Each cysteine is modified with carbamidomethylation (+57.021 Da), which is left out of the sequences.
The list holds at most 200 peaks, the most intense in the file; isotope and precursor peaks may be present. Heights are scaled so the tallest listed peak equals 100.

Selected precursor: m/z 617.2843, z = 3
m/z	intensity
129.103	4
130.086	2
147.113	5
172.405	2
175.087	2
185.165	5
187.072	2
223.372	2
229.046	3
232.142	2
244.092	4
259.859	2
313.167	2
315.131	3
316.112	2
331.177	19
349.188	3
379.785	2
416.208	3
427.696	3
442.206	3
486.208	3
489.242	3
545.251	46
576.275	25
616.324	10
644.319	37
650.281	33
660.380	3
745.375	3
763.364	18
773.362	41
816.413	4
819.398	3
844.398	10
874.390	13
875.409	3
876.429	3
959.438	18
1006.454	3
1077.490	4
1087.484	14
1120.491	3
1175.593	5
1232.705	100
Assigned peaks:
y1-H2O 129.103
y1-NH3 130.086
y1 147.113
int AD 187.072
int DQ 244.092
int ADQ 315.131
int EAD 316.112
y2-H2O 331.177
y2 349.188
b4 416.208
b5 545.251
a6 616.324
b6 644.319
y5 650.281
y6 763.364
b7 773.362
b8 844.398
y7-NH3 874.390
y8 1006.454
y9 1077.490
b10 1087.484
Hits:
1) RMGAEVEADQLGDEW(+15.99)K, 0.90
Chemical formula: C77H120N22O29S | Calculated monoisotopic mass: 1848.8312 Da | Precursor error: -0.1 ppm | Backbone bonds with an ion: 9 of 15 | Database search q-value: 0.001 | Order taken from the database: R1-A4, D9-Q10, G12-E14

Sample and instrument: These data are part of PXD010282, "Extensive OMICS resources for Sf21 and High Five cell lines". Species in the dataset: Spodoptera frugiperda and Trichoplusia ni. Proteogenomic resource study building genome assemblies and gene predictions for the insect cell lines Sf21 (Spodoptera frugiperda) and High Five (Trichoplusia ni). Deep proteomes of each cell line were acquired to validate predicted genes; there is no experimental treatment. The sample: strain: High Five; material: cells; extract: tryptic peptides, high pH reversed-phase prefractionated; method: MaxQuant Andromeda peak list, HCD FTMS. Cleaved with trypsin. Processing: isotope clusters collapsed and converted to charge 1; other peaks left as measured.